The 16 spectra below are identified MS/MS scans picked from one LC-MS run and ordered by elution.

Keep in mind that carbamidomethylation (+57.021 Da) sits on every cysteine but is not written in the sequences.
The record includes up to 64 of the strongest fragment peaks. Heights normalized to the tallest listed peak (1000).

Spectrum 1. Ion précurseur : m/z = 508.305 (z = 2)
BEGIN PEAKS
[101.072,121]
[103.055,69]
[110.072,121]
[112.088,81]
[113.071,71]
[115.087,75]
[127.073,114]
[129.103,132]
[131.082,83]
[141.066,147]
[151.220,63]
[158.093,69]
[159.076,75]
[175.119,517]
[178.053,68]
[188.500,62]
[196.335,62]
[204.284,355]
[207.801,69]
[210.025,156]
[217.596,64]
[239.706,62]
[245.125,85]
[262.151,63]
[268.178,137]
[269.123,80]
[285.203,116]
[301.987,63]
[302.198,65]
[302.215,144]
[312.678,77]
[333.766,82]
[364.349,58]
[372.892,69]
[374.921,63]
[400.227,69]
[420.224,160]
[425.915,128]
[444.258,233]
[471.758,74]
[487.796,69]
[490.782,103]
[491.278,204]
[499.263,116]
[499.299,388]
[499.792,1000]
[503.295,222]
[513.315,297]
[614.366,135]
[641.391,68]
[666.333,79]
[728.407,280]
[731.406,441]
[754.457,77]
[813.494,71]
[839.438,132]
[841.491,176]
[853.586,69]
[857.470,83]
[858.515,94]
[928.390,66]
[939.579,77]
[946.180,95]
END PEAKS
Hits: {"KRVEQLSR": 0.99}
Measured neutral mass: 1014.595 Da
Fragment matches: precursor-NH3(2+) 499.792, y1 175.119, y6 731.406, precursor-H2O(2+) 499.299, b4 513.315, y7(2+) 444.258, y4 503.295, b7 841.491, b2-NH3 268.178, imm Q 101.072, b2 285.203, y2-NH3 245.125, imm R-NH3 112.088, b5-NH3(2+) 312.678, b6 754.457, a7 813.494, y1-NH3 158.093, y2 262.151

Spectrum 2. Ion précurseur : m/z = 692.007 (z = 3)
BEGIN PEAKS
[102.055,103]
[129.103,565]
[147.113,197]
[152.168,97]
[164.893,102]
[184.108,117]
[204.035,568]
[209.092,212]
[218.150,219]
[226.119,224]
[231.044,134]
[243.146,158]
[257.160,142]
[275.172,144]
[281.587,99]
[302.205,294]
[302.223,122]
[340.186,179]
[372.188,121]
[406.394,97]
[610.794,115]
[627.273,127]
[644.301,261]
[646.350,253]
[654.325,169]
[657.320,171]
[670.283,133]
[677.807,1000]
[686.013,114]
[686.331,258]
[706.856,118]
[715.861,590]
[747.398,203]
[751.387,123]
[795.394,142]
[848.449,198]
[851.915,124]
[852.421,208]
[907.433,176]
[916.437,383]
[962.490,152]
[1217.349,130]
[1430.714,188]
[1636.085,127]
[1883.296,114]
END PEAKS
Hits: {"NKENSAPLEENTTGKNEAK": 0.99}
Measured neutral mass: 2072.999 Da
Fragment matches: y13(2+) 715.861, y1-H2O 129.103, y17(2+) 916.437, b6 644.301, precursor-NH3(3+) 686.331, y6 646.350, b2-NH3 226.119, y2 218.150, y16(2+) isotope 852.421, y7 747.398, y8 848.449, y1 147.113, y13 1430.714, PLE internal 340.186, y17-H2O(2+) 907.433, b2 243.146, y9 962.490, b6-NH3 627.273, y16(2+) 851.915, y14(2+) 751.387, b3 372.188, y13-H2O(2+) 706.856, y11(2+) 610.794, imm E 102.055

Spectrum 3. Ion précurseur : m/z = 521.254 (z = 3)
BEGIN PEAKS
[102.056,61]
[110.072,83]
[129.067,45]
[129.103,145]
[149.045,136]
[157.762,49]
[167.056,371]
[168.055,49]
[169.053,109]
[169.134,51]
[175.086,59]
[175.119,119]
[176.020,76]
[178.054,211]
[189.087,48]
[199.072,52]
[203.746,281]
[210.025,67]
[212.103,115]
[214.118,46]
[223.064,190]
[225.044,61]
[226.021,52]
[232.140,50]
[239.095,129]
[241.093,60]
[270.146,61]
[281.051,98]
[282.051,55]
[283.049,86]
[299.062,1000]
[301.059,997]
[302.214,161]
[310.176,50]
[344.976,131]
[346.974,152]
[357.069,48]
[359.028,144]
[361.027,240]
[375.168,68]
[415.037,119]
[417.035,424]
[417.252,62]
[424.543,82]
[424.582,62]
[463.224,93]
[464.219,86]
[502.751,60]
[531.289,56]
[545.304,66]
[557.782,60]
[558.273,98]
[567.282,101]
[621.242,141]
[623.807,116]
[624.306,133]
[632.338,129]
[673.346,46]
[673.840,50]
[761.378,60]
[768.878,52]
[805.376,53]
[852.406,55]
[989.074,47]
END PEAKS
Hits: {"ESVNQDKESQELR": 0.90}
Measured neutral mass: 1560.740 Da
Fragment matches: y10(2+) isotope 624.306, y5 632.338, y1 175.119, y10(2+) 623.807, y9-NH3(2+) 558.273, y4 545.304, y3 417.252, a1 102.056, y8(2+) 502.751, y6 761.378, y9-H2O(2+) 557.782, b2-H2O 199.072, a2 189.087, y11(2+) 673.346

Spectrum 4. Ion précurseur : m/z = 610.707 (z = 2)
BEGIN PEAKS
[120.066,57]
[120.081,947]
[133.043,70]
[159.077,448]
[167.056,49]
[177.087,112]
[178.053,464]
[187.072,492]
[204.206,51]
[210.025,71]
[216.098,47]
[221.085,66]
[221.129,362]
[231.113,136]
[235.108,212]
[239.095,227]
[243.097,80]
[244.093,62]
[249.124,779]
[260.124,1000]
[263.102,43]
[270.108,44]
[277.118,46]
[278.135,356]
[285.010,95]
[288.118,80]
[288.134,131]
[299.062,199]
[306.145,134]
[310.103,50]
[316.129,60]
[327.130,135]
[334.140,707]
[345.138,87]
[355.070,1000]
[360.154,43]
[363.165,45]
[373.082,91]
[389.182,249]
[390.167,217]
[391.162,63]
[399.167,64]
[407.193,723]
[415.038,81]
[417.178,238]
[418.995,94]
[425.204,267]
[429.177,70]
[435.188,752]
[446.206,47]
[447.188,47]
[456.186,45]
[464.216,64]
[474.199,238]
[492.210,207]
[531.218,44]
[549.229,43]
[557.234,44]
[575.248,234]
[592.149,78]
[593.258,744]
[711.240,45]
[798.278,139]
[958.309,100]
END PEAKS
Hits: {"DFCSEDCCK": 0.90}
Measured neutral mass: 1219.399 Da
Fragment matches: imm F 120.081, a2 235.108, y6 798.278, y7 958.309, imm C(cam) 133.043, y5 711.240, b2 263.102

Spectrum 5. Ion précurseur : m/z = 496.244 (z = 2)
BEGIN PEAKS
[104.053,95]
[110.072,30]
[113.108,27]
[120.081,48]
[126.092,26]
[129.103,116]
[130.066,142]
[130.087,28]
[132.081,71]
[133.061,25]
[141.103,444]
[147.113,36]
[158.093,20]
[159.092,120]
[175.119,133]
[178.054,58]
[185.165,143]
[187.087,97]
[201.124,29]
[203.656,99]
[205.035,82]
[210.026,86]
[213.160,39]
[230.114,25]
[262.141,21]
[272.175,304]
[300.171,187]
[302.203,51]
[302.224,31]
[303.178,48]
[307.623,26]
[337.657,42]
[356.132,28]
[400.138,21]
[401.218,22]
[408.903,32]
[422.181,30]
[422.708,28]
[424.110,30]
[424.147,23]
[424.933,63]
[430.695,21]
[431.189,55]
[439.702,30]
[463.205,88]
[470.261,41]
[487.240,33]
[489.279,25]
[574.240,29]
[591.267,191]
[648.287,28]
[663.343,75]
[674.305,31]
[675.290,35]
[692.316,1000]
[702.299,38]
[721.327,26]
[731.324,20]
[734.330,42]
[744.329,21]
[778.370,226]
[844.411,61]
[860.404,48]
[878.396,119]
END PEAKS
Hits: {"LWTQCQR": 0.99}
Measured neutral mass: 990.473 Da
Fragment matches: y5 692.316, a2 272.175, y4 591.267, b2 300.171, y1 175.119, imm W 159.092, y6 878.396, y3 463.205, y6-NH3(2+) 431.189, y2 303.178, y5-H2O(2+) 337.657, y5-NH3 675.290, precursor-H2O(2+) 487.240, y5-H2O 674.305, y6(2+) 439.702, y4-NH3 574.240, TQ internal 230.114, b3 401.218, y6-H2O(2+) 430.695, y1-NH3 158.093

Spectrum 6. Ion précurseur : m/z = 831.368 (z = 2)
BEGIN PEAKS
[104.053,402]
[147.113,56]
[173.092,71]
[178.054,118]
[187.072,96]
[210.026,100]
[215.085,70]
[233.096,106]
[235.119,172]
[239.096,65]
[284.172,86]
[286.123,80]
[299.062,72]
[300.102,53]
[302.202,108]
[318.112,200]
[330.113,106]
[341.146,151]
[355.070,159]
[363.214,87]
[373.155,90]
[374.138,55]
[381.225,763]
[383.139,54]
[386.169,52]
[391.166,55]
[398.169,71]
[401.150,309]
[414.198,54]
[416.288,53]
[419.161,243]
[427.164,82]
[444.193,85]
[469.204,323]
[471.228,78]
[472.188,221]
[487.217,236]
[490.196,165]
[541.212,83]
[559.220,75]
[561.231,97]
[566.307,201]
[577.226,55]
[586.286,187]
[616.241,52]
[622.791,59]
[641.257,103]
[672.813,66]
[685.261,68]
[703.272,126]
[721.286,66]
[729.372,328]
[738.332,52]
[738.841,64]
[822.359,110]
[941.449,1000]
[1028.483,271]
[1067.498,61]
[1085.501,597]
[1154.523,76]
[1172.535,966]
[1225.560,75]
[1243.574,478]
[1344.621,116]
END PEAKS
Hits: {"ADMTASGSPDYGQPHK": 0.99}
Measured neutral mass: 1660.721 Da
Fragment matches: y8 941.449, y11 1172.535, y3 381.225, y10 1085.501, y12 1243.574, imm M 104.053, y6 729.372, b4-H2O 401.150, y9 1028.483, b4 419.161, b5-H2O 472.188, y5 566.307, b3 318.112, PH internal 235.119, b5 490.196, b8-H2O 703.272, y13 1344.621, precursor-H2O(2+) 822.359, MT internal 233.096, PDYGQ internal 561.231, b2 187.072, y3-H2O 363.214, y2 284.172, y8(2+) 471.228, y11-H2O 1154.523, b6-H2O 559.220, y12-H2O 1225.560, TA internal 173.092, MT-H2O internal 215.085, b8 721.286, y13(2+) 672.813, y10-H2O 1067.498, y1 147.113, b6 577.226, a4 391.166, b3-H2O 300.102, b7-H2O 616.241, y14(2+) 738.332

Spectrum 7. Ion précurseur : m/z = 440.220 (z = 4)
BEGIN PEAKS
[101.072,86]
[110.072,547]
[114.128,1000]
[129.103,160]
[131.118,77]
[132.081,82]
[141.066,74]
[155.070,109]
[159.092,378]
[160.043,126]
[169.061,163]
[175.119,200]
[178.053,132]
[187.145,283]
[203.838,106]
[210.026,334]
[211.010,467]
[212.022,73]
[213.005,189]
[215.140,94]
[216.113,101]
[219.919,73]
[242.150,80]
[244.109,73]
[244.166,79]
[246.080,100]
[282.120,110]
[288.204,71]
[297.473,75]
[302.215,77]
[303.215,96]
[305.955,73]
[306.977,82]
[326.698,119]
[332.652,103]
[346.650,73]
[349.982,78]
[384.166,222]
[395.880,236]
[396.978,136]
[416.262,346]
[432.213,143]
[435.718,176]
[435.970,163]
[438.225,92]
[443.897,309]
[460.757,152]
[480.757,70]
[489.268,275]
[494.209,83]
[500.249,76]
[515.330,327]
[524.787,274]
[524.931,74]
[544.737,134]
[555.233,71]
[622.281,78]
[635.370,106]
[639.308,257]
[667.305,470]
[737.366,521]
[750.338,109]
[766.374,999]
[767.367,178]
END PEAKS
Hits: {"QGGWGSHAGPGNHVQLR": 0.99}
Measured neutral mass: 1756.851 Da
Fragment matches: imm H 110.072, imm W 159.092, y3 416.262, y4 515.330, y13(3+) 443.897, y9(2+) 489.268, y10(2+) 524.787, y11(3+) 395.880, y1 175.119, precursor-H2O(4+) 435.718, b2-NH3 169.061, precursor-H2O(4+) isotope 435.970, y8(2+) 460.757, b12-H2O(2+) 544.737, y5(2+) 326.698, GSH internal 282.120, a1 101.072, y15(3+) 524.931, b7-H2O(2+) 346.650, y2 288.204, b6-H2O 555.233, y9-NH3(2+) 480.757

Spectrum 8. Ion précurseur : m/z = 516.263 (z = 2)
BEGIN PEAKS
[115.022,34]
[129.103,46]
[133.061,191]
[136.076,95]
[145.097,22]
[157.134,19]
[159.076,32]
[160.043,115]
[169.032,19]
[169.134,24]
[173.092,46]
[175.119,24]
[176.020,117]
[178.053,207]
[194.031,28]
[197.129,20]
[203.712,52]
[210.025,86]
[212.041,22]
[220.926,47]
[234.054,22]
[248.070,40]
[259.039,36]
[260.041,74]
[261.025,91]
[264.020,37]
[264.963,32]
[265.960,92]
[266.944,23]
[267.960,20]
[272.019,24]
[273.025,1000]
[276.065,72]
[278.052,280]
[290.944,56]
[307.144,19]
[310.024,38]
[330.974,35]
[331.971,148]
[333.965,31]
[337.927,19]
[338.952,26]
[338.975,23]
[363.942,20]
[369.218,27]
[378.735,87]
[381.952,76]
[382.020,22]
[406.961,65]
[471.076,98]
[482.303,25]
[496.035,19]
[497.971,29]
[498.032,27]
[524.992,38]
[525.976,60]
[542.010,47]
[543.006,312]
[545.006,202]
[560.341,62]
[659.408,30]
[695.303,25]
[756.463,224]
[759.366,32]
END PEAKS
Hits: {"DCPVTALQK": 0.90}
Measured neutral mass: 1030.511 Da
Fragment matches: y7 756.463, y7(2+) 378.735, b2 276.065, y5 560.341, y1-H2O 129.103, a2 248.070, y6 659.408

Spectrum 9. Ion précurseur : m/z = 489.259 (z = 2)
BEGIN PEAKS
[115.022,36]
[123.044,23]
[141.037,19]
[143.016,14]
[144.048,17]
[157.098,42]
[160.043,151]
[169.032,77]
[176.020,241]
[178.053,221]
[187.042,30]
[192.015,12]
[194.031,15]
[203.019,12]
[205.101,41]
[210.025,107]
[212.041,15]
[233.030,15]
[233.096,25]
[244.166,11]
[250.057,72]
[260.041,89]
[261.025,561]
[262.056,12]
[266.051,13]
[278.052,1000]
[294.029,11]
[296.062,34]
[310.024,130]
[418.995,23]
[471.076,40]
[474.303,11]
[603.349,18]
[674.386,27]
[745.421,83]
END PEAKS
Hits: {"TMAAEVLSR": 0.90}
Measured neutral mass: 976.503 Da
Fragment matches: y7 745.421, a2 205.101, y6 674.386, b2 233.096, y5 603.349, y4 474.303

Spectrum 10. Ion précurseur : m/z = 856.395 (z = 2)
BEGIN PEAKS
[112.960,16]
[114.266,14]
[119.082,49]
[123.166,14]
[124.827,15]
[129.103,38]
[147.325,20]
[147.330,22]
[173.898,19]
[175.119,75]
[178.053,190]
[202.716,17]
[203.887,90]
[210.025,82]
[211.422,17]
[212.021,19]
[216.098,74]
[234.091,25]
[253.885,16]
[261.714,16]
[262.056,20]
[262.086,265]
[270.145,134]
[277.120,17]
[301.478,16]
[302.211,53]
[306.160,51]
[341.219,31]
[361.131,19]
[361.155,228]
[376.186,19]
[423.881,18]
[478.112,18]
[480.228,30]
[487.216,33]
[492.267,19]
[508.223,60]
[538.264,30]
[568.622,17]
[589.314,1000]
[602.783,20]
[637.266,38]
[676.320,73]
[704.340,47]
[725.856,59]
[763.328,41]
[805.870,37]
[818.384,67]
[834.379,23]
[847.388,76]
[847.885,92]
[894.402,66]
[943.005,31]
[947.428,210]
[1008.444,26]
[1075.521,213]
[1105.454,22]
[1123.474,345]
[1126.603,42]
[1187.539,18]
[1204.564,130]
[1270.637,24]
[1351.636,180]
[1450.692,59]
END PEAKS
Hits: {"TCVFEKENDPSVMR": 0.99}
Measured neutral mass: 1710.775 Da
Fragment matches: y5 589.314, b9 1123.474, b2 262.086, b3 361.155, y9 1075.521, y8 947.428, y11 1351.636, y10 1204.564, precursor-NH3(2+) 847.885, precursor-H2O(2+) 847.388, y1 175.119, y11(2+) 676.320, y7 818.384, b7 894.402, b4 508.223, y12 1450.692, y12(2+) 725.856, y2 306.160, y6 704.340, b5 637.266, y13(2+) 805.870, KEND internal 487.216, y9(2+) 538.264, a4 480.228, b8 1008.444, a2 234.091, b9-H2O 1105.454, y10(2+) 602.783, VFE internal 376.186, y10-NH3 1187.539, FE internal 277.120

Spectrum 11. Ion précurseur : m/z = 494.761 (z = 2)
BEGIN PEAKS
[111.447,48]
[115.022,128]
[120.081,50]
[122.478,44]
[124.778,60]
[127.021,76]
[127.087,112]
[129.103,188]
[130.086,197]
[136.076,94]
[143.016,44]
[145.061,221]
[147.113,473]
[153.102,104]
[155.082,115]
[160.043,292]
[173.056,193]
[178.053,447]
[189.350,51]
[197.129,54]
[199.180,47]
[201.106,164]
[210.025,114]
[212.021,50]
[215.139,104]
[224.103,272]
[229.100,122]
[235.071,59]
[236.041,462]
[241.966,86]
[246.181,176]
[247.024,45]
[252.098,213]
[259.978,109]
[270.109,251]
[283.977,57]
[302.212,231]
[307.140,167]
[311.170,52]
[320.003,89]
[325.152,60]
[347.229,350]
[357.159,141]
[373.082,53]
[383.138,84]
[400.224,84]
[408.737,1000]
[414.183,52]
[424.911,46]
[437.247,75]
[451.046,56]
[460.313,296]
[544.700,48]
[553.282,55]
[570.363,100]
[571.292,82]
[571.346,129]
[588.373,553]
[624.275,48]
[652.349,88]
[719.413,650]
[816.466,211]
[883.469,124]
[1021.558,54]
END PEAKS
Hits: {"DGPMQITVK": 0.99}
Measured neutral mass: 987.507 Da
Fragment matches: y7(2+) 408.737, y6 719.413, y5 588.373, y1 147.113, y3 347.229, y4 460.313, b3 270.109, a2 145.061, b3-H2O 252.098, y7 816.466, y1-NH3 130.086, b2 173.056, y1-H2O 129.103, y2 246.181, PM-CO internal 201.106, PMQ internal 357.159, y5-NH3 571.346, PM internal 229.100, GP internal 155.082, GP-CO internal 127.087, IT internal 215.139, y5-H2O 570.363, y7-NH3(2+) 400.224, b4-H2O 383.138, PMQIT internal 571.292, y8(2+) 437.247, IT-H2O internal 197.129, GPMQ internal 414.183, b6-H2O 624.275

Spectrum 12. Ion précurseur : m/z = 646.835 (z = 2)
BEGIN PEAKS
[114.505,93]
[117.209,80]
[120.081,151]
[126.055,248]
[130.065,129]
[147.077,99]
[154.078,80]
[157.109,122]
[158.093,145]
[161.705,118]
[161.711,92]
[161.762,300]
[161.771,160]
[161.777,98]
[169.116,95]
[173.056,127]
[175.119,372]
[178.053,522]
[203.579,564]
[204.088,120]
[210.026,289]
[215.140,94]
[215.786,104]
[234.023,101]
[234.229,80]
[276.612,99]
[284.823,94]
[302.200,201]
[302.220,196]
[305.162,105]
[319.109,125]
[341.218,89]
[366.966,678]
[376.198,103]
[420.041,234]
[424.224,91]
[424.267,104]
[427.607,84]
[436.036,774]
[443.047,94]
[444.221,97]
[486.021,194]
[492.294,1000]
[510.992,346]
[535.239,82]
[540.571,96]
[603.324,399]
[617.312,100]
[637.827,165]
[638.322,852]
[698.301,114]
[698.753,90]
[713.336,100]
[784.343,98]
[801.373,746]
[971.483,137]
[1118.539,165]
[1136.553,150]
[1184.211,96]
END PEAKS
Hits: {"RASEELDGLFR": 0.99}
Measured neutral mass: 1291.655 Da
Fragment matches: y4 492.294, precursor-NH3(2+) 638.322, b7 801.373, y1 175.119, b10 1118.539, precursor-H2O(2+) 637.827, imm F 120.081, y10 1136.553, y1-NH3 158.093, b9 971.483, y1-H2O 157.109, y2-NH3 305.162, b7-NH3 784.343, b4 444.221

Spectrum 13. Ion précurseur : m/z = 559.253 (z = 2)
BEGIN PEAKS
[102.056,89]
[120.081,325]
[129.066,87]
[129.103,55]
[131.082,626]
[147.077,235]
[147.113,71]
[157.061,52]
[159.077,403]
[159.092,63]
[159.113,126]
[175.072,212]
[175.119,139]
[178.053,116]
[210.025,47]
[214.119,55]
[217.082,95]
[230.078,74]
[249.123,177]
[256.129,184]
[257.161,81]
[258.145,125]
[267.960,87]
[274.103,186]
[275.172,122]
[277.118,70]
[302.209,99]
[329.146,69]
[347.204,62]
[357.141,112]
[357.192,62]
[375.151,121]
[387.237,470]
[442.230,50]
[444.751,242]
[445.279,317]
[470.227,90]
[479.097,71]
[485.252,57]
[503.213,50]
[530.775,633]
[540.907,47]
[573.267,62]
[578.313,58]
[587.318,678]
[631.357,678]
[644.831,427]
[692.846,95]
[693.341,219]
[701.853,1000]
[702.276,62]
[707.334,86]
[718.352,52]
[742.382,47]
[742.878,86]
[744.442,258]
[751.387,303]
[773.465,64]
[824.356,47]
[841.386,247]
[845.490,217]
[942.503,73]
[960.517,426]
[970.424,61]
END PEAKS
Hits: {"FENEEFFR": 0.90}
Measured neutral mass: 1116.491 Da
Fragment matches: imm F 120.081, y6 841.386, a2 249.123, y1 175.119, imm E 102.056, b2 277.118, y7 970.424, y6-NH3 824.356
Probably mixed in: SADTLWGIQK, charge 2, m/z 559.80; its peaks: y1 147.113, b2 159.077, b3 274.103, y2 275.172, b4 375.151, y4 445.279, y5 631.357, y6 744.442, y7 845.490, y8 960.517

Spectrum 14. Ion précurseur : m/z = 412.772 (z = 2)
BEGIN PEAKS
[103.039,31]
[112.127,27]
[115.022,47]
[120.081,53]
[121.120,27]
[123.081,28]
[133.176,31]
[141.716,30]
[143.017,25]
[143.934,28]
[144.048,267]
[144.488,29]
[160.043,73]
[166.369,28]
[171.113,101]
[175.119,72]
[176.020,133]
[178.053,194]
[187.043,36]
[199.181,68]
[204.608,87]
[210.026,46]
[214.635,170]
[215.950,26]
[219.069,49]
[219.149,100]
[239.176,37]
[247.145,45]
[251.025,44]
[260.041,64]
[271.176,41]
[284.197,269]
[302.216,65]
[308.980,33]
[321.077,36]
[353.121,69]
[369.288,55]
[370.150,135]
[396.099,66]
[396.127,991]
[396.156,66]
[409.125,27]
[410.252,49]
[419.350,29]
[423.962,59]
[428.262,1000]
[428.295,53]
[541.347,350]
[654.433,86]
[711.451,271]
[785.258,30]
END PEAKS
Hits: {"LGILPVGR": 0.99}
Measured neutral mass: 823.529 Da
Fragment matches: y4 428.262, y5 541.347, y7 711.451, b3 284.197, y4(2+) 214.635, b2 171.113, y6 654.433, y1 175.119, y4-H2O 410.252, y5(2+) 271.176

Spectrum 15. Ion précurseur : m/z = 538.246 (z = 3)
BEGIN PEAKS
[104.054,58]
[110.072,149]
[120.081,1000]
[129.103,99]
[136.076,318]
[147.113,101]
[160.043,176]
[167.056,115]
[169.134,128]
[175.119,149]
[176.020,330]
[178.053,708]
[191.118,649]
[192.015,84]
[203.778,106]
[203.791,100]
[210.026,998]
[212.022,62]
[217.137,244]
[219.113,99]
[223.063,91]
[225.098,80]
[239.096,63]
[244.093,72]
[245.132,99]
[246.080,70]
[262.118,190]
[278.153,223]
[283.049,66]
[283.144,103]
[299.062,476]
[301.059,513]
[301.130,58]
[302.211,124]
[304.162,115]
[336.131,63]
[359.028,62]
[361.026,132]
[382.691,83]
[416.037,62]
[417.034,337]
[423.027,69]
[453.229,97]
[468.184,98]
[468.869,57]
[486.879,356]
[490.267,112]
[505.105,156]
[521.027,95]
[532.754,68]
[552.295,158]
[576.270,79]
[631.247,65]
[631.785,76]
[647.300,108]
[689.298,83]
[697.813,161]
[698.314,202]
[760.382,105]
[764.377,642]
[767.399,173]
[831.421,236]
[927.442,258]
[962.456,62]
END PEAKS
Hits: {"AFNESHYPDVFMR": 0.99}
Measured neutral mass: 1611.716 Da
Fragment matches: imm F 120.081, a2 191.118, y6 764.377, imm Y 136.076, y7 927.442, y11(2+) isotope 698.314, y11(2+) 697.813, y4 552.295, y1 175.119, imm H 110.072, b2 219.113, NESH internal 468.184, y3 453.229, y6(2+) 382.691, y11-NH3(2+) 689.298, y9(2+) 576.270, y10-H2O(2+) 631.785, y8(2+) 532.754, imm M 104.054

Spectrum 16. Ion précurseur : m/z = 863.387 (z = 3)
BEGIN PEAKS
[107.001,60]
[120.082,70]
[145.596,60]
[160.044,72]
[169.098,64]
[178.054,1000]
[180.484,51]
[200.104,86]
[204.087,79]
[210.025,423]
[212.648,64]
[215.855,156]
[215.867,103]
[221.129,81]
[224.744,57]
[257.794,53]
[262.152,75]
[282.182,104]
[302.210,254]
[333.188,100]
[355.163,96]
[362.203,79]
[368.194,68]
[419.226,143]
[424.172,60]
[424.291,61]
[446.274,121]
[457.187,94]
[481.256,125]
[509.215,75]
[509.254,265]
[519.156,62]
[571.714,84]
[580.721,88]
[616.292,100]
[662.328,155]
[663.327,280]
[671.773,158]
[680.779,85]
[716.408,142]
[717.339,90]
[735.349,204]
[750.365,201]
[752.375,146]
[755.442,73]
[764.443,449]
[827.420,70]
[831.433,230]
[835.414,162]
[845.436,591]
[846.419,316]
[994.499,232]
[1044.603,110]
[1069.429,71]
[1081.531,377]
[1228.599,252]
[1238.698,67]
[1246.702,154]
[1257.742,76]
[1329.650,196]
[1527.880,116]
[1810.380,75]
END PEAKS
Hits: {"QAHDSGTDTSCVTFSYDGNVLASR": 0.99}
Measured neutral mass: 2587.139 Da
Fragment matches: y10 1081.531, y11 1228.599, y9 994.499, y8 831.433, y12 1329.650, b13-H2O(2+) 671.773, y7 716.408, y4 446.274, y3 333.188, b9(2+) 457.187, b11(2+) 580.721, b2 200.104, b13(2+) 680.779, b11-H2O(2+) 571.714, y2 262.152, imm F 120.082
Probably mixed in: AQPAITTGGSAAVLAGTIK, charge 2, m/z 863.99; its peaks: b4 368.194, y12 1044.603, y14 1246.702, y17 1527.880

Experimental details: The sample material stems from Homo sapiens. NB4 cells grown with 1 mM biotin and doxycycline for 24 h, RIPA lysis, neutravidin-agarose pulldown, LysC/trypsin digestion, C18 stage tips; Easy-nLC1200, 2 h C18 gradient, Q Exactive HF-X, DDA top20, label-free quantification. Experimental condition: strain: NB4; material: cells; extract: neutravidin pulldown of biotinylated proteins; method: BioID, label-free DDA, Q Exactive HF-X. The protease used was trypsin. The data were collected using HCD fragmentation.